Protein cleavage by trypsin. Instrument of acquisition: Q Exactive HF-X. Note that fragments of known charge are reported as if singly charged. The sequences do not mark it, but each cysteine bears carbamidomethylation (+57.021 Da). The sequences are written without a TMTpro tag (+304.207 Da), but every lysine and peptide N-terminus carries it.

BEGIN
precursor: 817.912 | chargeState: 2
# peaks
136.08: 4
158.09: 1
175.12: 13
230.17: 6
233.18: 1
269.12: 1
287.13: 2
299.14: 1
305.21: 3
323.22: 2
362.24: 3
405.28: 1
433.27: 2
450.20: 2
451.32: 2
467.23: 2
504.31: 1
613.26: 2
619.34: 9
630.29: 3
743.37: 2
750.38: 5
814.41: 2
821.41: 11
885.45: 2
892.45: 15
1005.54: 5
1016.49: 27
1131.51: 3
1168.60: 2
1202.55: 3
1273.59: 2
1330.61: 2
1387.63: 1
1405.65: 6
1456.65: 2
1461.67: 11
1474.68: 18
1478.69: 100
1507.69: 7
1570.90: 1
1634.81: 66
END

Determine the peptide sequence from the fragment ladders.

The neutral mass of the precursor (m/z 817.912, 2+) is 1633.809 Da.

Take water plus a proton (19.018) as the start and read the y series from the C-terminus:
y1 175.12: +156.10 = R
y3 467.23: +292.11 = maybe E + Y; order not shown
y4 630.29: +163.06 = Y
y5 743.37: +113.08 = L/I
y6 814.41: +71.04 = A
y7 885.45: +71.04 = A
y8 1016.49: +131.04 = M
y9 1131.51: +115.02 = D
y10 1202.55: +71.04 = A
y11 1273.59: +71.04 = A
The gap from the last y ion to the whole peptide (MH+) is 361.23, which corresponds to G with the terminal +304.21

Reading from the N-terminal end, the b series starts at a proton (1.007):
b1 362.24: +361.23 = G with the terminal +304.21
b2 433.27: +71.03 = A
b3 504.31: +71.04 = A
b4 619.34: +115.03 = D
b5 750.38: +131.04 = M
b6 821.41: +71.03 = A
b7 892.45: +71.04 = A
b8 1005.54: +113.09 = L/I
b9 1168.60: +163.06 = Y
Subtracting water and the last b ion from MH+: 448.21 = an unresolved gap

The steps fix GAADMAALY[292.11]R, where a mass stands for residues that they leave open. I and L are not distinguished.

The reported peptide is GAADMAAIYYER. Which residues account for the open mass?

Gap 292.11 -> YE (292.106)
Peptide mass: 1633.809 Da (calculated).

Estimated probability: 0.99
Identified fragments:
mz,ion
1634.81,precursor
1016.49,y8
892.45,b7
175.12,y1
821.41,b6
619.34,b4
1005.54,b8
750.38,b5
136.08,imm. Y
1131.51,y9
362.24,b1
1202.55,y10
630.29,y4
305.21,cleaved tag
450.20,y3-NH3
885.45,y7
433.27,b2
814.41,y6
1273.59,y11
613.26,y4-NH3
287.13,y2-NH3
1168.60,b9
467.23,y3
743.37,y5
504.31,b3
158.09,y1-NH3
405.28,a2